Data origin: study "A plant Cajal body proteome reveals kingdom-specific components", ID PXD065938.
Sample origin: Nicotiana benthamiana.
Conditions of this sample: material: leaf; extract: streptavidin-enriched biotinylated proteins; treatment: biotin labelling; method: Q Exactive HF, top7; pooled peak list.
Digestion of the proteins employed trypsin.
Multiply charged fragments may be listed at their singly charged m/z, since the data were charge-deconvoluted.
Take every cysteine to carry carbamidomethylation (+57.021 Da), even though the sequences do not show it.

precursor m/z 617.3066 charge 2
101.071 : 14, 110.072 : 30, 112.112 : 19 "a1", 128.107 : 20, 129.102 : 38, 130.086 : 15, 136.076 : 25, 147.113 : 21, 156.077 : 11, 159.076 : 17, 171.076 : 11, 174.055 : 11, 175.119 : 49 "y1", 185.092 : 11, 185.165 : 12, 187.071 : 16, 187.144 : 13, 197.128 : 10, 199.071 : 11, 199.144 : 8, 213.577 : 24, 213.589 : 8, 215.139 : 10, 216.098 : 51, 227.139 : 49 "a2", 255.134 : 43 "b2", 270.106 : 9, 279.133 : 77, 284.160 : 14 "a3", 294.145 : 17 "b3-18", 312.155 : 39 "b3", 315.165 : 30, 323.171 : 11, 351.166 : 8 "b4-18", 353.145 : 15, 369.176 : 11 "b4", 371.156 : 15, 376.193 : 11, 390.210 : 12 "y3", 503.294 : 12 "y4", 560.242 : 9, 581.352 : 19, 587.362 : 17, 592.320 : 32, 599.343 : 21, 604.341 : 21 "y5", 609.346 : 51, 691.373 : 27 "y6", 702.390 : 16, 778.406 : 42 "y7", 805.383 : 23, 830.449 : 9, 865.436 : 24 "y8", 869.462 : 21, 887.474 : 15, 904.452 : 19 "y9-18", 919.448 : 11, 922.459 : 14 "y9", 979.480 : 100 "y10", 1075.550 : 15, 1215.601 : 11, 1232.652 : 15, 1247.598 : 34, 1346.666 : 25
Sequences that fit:
1) (+26)-LDGGSSSTLTNR, probability 0.85
Precursor mass error: -0.8 ppm; Intensity explained: 37%; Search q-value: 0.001; Protein: Peptide-N4-(N-acetyl-beta- glucosaminyl)asparagine amidase A-like (LOC104220039, A0A1U7W3D8); Residues the ladder does not order: L1-D2, T10-N11